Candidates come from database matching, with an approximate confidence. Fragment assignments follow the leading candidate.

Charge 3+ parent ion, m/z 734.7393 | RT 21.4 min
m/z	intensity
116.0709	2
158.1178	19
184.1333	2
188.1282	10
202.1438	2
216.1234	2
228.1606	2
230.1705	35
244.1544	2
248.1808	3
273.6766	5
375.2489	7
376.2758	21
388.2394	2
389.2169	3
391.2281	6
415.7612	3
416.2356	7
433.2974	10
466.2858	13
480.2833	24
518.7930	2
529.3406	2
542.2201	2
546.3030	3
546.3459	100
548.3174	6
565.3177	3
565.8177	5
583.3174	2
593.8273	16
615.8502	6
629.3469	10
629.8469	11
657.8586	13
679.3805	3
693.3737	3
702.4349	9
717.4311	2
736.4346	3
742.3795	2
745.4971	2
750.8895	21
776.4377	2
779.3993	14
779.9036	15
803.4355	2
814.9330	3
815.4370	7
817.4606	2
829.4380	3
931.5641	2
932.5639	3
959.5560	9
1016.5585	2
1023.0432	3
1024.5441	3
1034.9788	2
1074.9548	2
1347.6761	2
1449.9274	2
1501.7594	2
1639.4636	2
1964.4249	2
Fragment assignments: 376.2758 is y1, 433.2974 is y2, 546.3459 is y3, 273.6766 is y3++, 702.4349 is y5, 817.4606 is y6, 1016.5585 is y9, 416.2356 is b2, 415.7612 is b4++, 959.5560 is b5, 480.2833 is b5++, 565.3177 is b7++, 593.8273 is b8++, 629.3469 is b9++, 657.8586 is b10++, 693.3737 is b11++, 750.8895 is b12++, 779.3993 is b13++, 742.3795 is b12-NH3++, 388.2394 is a2, 745.4971 is a3, 931.5641 is a5, 230.1705 is whole tag, 629.8469 is b9++ M+1, 779.9036 is b13++ M+1
Putative peptide: (+229.16)-GEK(+229.16)GEP(+15.99)GGAGADGVP(+15.99)GK(+229.16), probability 0.75
Observed mass: 2201.196 Da

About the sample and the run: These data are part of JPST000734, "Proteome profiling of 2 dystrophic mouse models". Sample from Mus musculus. The sample: strain: C57BL/6 background; material: tibialis anterior muscle; health: mixed: healthy and Duchenne muscular dystrophy models; time: 16 weeks of age; multiplexed genotypes: wild type, mdx, mdx52 (3 mice each); fraction: IEF fraction 71. The protease here was trypsin. Acquisition details: instrument Q Exactive, fragmentation HCD.